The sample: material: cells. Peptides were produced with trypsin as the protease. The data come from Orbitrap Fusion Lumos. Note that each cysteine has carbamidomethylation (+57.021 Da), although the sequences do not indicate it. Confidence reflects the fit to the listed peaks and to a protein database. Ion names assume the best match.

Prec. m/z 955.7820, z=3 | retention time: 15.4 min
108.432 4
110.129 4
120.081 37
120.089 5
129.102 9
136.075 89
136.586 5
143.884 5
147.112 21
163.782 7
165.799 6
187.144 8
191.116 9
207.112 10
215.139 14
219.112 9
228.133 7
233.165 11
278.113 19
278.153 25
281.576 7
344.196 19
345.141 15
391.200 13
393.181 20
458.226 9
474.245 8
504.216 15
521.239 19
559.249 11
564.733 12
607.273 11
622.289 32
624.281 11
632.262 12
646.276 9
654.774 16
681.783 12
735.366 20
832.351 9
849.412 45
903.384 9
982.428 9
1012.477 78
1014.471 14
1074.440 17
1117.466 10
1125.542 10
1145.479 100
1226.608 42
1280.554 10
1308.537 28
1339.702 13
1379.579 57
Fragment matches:
immonium F: 120.081
y1-18: 129.102
immonium Y: 136.075
y1: 147.112
internal-LT-28: 187.144
internal-AF-28: 191.116
internal-LT: 215.139
internal-AF: 219.112
internal-NL: 228.133
b3: 278.113
y2: 278.153
internal-TQD: 345.141
b4: 391.200
y3: 393.181
internal-LTQD: 458.226
y4-17: 504.216
y4: 521.239
b12-17(2+): 564.733
y5: 622.289
b13(2+): 654.774
b14-17(2+): 681.783
y6: 735.366
b8: 832.351
y7: 849.412
b9: 903.384
y8: 1012.477
b11: 1074.440
y9: 1125.542
b12: 1145.479
y10: 1226.608
a13: 1280.554
b13: 1308.537
y11: 1339.702
b14: 1379.579
Assignment: GYGLCHGSAGNAYAFLTLYNLTQDMK (99%)
Elemental formula: C127H189N33O39S2 | Bonds covered: 19 of 25 | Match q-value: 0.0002 | Residues the ladder does not order: G1-G3, C5-S8, G10-N11